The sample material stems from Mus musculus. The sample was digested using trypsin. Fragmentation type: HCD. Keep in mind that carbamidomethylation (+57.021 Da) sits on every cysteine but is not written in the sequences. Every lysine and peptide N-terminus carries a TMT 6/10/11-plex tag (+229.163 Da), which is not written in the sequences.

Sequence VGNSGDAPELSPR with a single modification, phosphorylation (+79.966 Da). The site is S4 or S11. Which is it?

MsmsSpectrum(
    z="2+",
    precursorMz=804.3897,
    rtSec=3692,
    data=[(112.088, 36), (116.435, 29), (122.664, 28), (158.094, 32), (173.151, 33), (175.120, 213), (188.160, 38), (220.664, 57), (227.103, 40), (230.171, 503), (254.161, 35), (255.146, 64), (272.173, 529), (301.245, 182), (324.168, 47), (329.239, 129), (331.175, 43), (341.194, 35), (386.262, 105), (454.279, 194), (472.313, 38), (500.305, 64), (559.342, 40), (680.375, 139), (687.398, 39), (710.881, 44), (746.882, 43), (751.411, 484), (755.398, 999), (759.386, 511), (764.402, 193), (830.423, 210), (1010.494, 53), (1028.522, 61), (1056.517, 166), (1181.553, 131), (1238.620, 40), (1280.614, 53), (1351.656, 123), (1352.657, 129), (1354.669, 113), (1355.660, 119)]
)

The modification is on S11: VGNSGDAPELS[+79.9663]PR. When tested against b6 at 759.386, b7 at 830.423 and b9 at 1056.517, the placement at S11 holds and the placement at S4 does not.

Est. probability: 99%
Peaks accounted for:
112.09 R-NH3 immonium
158.09 y1-NH3
175.12 y1
227.10 internal PE
230.17 cleaved tag
254.16 y2-H2O
255.15 y2-NH3
272.17 y2
301.25 a1
329.24 b1
341.19 y3-H3PO4
386.26 b2
454.28 y4-H3PO4
472.31 a3
500.31 b3
680.38 y6-H3PO4
751.41 y7-H3PO4
755.40 parent-H3PO4 2+
759.39 b6
830.42 b7
1010.49 y10-H3PO4
1028.52 a9
1056.52 b9
1181.55 y12-H3PO4
1238.62 b11-H3PO4